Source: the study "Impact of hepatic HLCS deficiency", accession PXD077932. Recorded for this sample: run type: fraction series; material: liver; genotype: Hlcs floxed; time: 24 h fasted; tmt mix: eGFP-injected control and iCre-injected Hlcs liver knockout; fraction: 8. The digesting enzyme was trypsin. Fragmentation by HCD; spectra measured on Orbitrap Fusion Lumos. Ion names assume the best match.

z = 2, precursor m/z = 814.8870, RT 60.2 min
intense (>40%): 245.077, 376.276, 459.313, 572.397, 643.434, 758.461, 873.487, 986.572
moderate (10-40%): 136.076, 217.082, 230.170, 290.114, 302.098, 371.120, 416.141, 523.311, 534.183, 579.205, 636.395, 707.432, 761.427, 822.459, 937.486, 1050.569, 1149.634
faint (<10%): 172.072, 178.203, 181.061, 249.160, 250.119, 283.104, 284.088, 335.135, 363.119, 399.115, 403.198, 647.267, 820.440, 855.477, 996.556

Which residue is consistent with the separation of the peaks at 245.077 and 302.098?
The gap equals 57.021 and corresponds to glycine (G), which has a residue mass of 57.021.

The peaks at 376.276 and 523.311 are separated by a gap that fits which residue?
Gap of 147.035 observed, consistent with residue mass 147.035 for methionine (M) with oxidation.

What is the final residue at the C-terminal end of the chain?
Lysine (K).

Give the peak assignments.
y1	376.276
y2	523.311
y3	636.395
y4	707.432
y5	822.459
y6	937.486
y7	1050.569
b2	245.077
b3	302.098
b4	416.141
b5	579.205
y2-CH4SO	459.313
y3-CH4SO	572.397
y4-CH4SO	643.434
y5-CH4SO	758.461
y6-CH4SO	873.487
y7-CH4SO	986.572
y8-CH4SO	1149.634
b3-H2O	284.088
b4-NH3	399.115
a2	217.082
internal-GN	172.072
internal-GNY	335.135
immonium Y	136.076
whole tag	230.170

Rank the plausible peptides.
DEGNYLDDALM[+15.9949]K[+229.1629] (confidence 99%)

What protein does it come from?
Annexin A4 (Anxa4, P97429), residues 161 to 172.

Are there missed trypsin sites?
Count: 0.